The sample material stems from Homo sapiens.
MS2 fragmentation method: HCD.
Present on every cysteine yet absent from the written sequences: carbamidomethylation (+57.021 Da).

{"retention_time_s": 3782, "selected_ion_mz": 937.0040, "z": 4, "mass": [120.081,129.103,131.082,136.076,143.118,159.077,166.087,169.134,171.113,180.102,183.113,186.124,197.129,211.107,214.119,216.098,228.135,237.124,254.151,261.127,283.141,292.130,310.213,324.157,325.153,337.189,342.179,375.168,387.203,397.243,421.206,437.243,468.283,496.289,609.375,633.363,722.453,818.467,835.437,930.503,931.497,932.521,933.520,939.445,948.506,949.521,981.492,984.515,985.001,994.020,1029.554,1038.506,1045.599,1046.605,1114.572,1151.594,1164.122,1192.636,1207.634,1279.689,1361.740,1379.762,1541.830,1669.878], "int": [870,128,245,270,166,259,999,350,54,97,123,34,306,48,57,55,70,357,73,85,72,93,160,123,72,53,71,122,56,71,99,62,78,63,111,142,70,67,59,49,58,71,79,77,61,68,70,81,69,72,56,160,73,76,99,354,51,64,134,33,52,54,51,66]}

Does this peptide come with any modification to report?
Yes, the peptide has oxidation on M23.

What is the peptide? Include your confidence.
GIYSFSFHVIKVYQSQTIQVNLM(+15.99)LNGKPVISAF (0.99)

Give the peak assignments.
[(166.09, "y1"), (237.12, "y2"), (324.16, "y3"), (437.24, "y4"), (633.36, "y6"), (818.47, "y8"), (932.52, "y9"), (1045.60, "y10"), (1192.64, "y11"), (171.11, "b2"), (421.21, "b4"), (939.45, "b8"), (1038.51, "b9"), (1151.59, "b10"), (1279.69, "b11"), (1541.83, "b13"), (1669.88, "b14"), (835.44, "b14 2+"), (1029.55, "y19-H2O 2+"), (1361.74, "b12-NH3"), (984.52, "b17-H2O 2+"), (985.00, "b17-NH3 2+"), (143.12, "a2"), (131.08, "int(SA-CO)"), (159.08, "int(SA)"), (169.13, "int(PV-CO)"), (186.12, "int(GK)"), (197.13, "int(PV)"), (214.12, "int(VN)"), (216.10, "int(QS)"), (228.14, "int(QV)"), (261.13, "int(LM(+15.99))"), (292.13, "int(YQ)"), (310.21, "int(PVI)"), (342.18, "int(QVN)"), (375.17, "int(NLM(+15.99))"), (397.24, "int(PVIS)"), (468.28, "int(PVISA)"), (120.08, "immonium F"), (136.08, "immonium Y"), (933.52, "y9 iso1"), (1046.61, "y10 iso1")]

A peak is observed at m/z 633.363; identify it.
m/z 633.363 is identified as y6, representing the last 6 residues (PVISAF), charge 1+.

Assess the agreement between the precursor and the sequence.
The computed m/z is 937.0010; the error is therefore +3.2 ppm.